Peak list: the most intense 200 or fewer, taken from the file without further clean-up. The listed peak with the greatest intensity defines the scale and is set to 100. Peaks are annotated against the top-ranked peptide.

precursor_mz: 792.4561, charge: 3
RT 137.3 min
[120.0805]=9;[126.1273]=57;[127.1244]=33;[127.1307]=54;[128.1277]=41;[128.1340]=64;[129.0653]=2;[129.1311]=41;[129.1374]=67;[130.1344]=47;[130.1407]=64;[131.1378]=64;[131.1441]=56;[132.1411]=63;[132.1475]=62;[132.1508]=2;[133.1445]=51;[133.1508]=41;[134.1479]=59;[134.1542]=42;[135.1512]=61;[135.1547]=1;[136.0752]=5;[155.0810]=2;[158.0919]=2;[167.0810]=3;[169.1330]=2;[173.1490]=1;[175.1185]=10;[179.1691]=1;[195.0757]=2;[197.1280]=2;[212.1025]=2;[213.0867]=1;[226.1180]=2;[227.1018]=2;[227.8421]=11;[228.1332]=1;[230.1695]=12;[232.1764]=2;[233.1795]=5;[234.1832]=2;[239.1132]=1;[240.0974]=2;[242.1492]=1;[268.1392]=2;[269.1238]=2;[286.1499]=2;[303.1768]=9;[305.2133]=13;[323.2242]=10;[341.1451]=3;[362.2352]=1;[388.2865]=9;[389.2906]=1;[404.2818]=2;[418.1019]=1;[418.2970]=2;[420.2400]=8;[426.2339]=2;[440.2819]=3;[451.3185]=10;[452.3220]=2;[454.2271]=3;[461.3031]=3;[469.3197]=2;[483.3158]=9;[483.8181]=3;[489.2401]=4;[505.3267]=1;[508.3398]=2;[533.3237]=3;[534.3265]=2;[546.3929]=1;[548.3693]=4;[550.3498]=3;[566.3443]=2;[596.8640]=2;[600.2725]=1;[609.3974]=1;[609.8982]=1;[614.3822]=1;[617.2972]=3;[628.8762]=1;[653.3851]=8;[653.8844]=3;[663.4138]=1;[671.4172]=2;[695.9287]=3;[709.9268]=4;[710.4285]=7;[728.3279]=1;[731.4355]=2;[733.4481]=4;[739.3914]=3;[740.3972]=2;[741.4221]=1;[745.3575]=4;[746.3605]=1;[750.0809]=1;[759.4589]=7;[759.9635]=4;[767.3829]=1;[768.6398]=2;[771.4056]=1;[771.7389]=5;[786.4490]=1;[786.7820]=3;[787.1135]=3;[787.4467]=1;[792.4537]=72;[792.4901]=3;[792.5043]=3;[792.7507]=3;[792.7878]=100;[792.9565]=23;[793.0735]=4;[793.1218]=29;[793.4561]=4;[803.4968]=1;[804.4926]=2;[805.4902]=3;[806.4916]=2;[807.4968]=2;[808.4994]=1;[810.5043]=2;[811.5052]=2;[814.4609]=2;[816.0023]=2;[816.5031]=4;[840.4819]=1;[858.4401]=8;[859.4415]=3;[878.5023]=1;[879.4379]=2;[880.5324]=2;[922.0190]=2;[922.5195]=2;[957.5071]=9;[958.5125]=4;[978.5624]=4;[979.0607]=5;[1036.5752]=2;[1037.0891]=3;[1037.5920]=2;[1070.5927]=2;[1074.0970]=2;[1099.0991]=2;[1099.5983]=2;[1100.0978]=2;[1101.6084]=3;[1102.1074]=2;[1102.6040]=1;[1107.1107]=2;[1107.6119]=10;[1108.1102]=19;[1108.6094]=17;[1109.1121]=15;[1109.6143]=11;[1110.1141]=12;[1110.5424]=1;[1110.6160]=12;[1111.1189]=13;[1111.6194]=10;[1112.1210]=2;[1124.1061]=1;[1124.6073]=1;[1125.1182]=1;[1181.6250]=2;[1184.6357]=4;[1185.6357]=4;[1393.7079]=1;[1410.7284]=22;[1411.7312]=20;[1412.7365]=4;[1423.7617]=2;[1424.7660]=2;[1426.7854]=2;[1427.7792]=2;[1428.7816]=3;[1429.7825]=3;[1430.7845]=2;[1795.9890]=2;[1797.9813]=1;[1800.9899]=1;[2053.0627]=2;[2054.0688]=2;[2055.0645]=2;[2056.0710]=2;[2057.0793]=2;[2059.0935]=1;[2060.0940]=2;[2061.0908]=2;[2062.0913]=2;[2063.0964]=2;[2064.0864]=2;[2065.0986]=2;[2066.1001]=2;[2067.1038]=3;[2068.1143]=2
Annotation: 175.1185 -> y1 +R | 303.1768 -> y2 +Q | 489.2401 -> y4 +GE | 617.2972 -> y5 +Q | 745.3575 -> y6 +Q | 858.4401 -> y7 +L | 957.5071 -> y8 +V | 1070.5927 -> y9 +I | 1184.6357 -> y10 +N | 1410.7284 -> y12 +PE | 922.0190 -> y13^2 +K[TMTpro] | 978.5624 -> y14^2 +L | 420.2400 -> b1 +[TMTpro]-D | 533.3237 -> b2 +L | 483.3158 -> b3^2 +K[TMTpro] | 653.3851 -> b6^2 +PEN | 709.9268 -> b7^2 +I | 759.4589 -> b8^2 +V | 816.0023 -> b9^2 +L | 158.0919 -> y1-17 | 286.1499 -> y2-17 | 600.2725 -> y5-17 | 728.3279 -> y6-17 | 1393.7079 -> y12-17 | 505.3267 -> a2 | 786.4490 -> precursor-18^3 | 786.7820 -> precursor-17^3 | 792.4537 -> precursor^3 | 341.1451 -> int PEN | 440.2819 -> int NIVL | 454.2271 -> int PENI | 305.2133 -> tag ion | 126.1273 -> tag reporter | 127.1244 -> tag reporter | 127.1307 -> tag reporter | 128.1277 -> tag reporter | 128.1340 -> tag reporter | 129.1311 -> tag reporter | 129.1374 -> tag reporter | 130.1344 -> tag reporter | 130.1407 -> tag reporter | 131.1378 -> tag reporter | 131.1441 -> tag reporter | 132.1411 -> tag reporter | 132.1475 -> tag reporter | 132.1508 -> tag reporter | 133.1445 -> tag reporter | 133.1508 -> tag reporter | 134.1479 -> tag reporter | 134.1542 -> tag reporter | 135.1512 -> tag reporter | 135.1547 -> tag reporter | 483.8181 -> b3^2 iso1 | 534.3265 -> b2 iso1 | 653.8844 -> b6^2 iso1 | 710.4285 -> b7^2 iso1 | 746.3605 -> y6 iso1 | 759.9635 -> b8^2 iso1 | 787.1135 -> precursor-17^3 iso1 | 787.4467 -> precursor-17^3 iso2 | 816.5031 -> b9^2 iso1 | 859.4415 -> y7 iso1 | 922.5195 -> y13^2 iso1 | 958.5125 -> y8 iso1 | 979.0607 -> y14^2 iso1 | 1185.6357 -> y10 iso1 | 1411.7312 -> y12 iso1 | 1412.7365 -> y12 iso2
Interpretation: [TMTpro]-DLK[TMTpro]PENIVLQQGEQR, very high, 99%
Chemical formula: C91[13C]14H177N25[15N]4O32 | Error: -0.0 ppm | Explained intensity: 69% | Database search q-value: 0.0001 | From protein: Inhibitor of nuclear factor kappa-B kinase subunit beta (IKBKB, O14920) | Protein positions: 145-159 | Taxon: Homo sapiens | Precursor neutral mass: 2374.346 Da | Order not fixed by the main ion series: P4-E5, G12-E13

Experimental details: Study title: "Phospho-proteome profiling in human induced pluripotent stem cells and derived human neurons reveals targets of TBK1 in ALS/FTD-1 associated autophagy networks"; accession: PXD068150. The material is from Homo sapiens. Conditions of this sample: method: TMTpro 18-plex, Orbitrap HCD MS2. The digesting enzyme was trypsin. Tandem mass spectra were obtained by HCD.